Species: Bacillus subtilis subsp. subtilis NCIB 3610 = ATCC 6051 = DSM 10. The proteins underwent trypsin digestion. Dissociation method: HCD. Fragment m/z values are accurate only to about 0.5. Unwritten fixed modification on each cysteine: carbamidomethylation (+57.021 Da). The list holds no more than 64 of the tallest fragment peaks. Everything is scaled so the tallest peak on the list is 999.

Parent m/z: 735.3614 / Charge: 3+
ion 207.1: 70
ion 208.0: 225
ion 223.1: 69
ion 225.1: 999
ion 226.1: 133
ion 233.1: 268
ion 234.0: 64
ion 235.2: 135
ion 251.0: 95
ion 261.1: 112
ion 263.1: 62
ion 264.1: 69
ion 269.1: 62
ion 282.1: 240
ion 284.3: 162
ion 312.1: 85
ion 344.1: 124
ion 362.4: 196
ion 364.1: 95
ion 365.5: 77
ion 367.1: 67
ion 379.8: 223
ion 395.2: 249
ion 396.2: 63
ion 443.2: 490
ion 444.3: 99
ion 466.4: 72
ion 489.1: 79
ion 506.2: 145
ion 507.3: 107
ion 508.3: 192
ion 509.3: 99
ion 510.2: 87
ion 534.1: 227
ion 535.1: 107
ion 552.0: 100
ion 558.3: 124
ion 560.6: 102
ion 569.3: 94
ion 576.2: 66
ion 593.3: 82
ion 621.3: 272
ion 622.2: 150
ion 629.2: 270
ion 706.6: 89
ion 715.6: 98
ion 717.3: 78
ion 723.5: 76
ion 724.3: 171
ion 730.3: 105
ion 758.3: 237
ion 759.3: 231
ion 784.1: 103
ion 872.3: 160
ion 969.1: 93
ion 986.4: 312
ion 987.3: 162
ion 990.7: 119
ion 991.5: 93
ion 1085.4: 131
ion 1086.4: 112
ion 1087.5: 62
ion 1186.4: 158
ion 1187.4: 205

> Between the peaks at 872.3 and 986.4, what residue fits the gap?
The gap amounts to 114.1; the matching residue is asparagine (N) at residue mass 114.0.

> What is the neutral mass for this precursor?
Neutral mass = 3 × (m/z − 1.00728) = 2203.062 Da.

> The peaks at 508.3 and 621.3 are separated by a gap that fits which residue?
The difference is 113.0, which corresponds to leucine or isoleucine (L/I), residue mass 113.1.

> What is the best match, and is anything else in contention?
* SHGLLLHPYTVNNEADMHR, probability 0.99

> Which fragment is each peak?
y2	312.1
y3	443.2
y4	558.3
y5	629.2
y6	758.3
y7	872.3
y8	986.4
y9	1085.4
y10	1186.4
y17++	990.7
y18+++	706.6
b2	225.1
b3	282.1
b4	395.2
b5	508.3
b6	621.3
b2-H2O	207.1
b3-H2O	264.1
a4	367.1
a6	593.3
b7++ or y6++	379.8
y12++ or b13++	724.3
b4 13C	396.2
y3 13C	444.3
y8 13C	987.3
y9 13C	1086.4

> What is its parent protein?
Glycerophosphodiester phosphodiesterase (glpQ, P37965), residues 251 to 269.

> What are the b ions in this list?
b2, b3, b4, b5 and b6.

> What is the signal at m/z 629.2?
Peak at m/z 629.2, assigned y5: the last 5 residues (ADMHR), charge 1+.

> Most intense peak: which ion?
It is b2 at m/z 225.1: the first 2 residues (SH), charge 1+.